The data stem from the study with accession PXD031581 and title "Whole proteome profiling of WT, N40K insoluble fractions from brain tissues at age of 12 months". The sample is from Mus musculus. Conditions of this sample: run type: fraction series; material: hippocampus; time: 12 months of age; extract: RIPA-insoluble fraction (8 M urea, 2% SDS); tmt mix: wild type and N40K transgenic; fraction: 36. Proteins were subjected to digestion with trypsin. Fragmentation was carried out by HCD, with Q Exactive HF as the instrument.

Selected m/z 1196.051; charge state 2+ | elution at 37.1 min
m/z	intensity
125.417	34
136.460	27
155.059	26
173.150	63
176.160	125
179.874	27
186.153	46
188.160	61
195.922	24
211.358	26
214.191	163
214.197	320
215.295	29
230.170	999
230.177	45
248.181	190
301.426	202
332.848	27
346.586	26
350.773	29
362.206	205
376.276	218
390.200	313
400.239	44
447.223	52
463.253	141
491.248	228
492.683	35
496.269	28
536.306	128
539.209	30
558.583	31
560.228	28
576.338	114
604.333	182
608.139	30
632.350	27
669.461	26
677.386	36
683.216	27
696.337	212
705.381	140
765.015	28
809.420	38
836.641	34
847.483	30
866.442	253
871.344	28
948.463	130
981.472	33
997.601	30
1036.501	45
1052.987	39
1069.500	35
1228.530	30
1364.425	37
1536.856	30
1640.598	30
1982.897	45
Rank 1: [+229.1629]-C[+57.0215]TLTQDSQC[+57.0215]SDGLC[+57.0215]C[+57.0215]K[+229.1629] (99%)
Mods: a TMT 6/10/11-plex tag on the N-terminus, carbamidomethylation on C1, carbamidomethylation on C9, carbamidomethylation on C14, carbamidomethylation on C15 and a TMT 6/10/11-plex tag on K16
Theoretical neutral mass: 2390.0740 Da
Intensity explained: 60%
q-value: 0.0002
Protein match: Disintegrin and metalloproteinase domain-containing protein 22 (Adam22, Q9R1V6)
Position in protein: 475-490
Taxon: Mus musculus
Neutral mass: 2390.087 Da
Order taken from the database: Q5-D6, S7-Q8, C9-S10
Peak annotations: 376.276 [y1 +K[+229.1629]]; 536.306 [y2 +C[+57.0215]]; 696.337 [y3 +C[+57.0215]]; 809.420 [y4 +L]; 866.442 [y5 +G]; 981.472 [y6 +D]; 1228.530 [y8 +C[+57.0215]S]; 390.200 [b1 +[+229.1629]-C[+57.0215]]; 491.248 [b2 +T]; 604.333 [b3 +L]; 705.381 [b4 +T]; 948.463 [b6 +QD]; 362.206 [a1]; 463.253 [a2]; 576.338 [a3]; 677.386 [a4]; 230.170 [cleaved tag]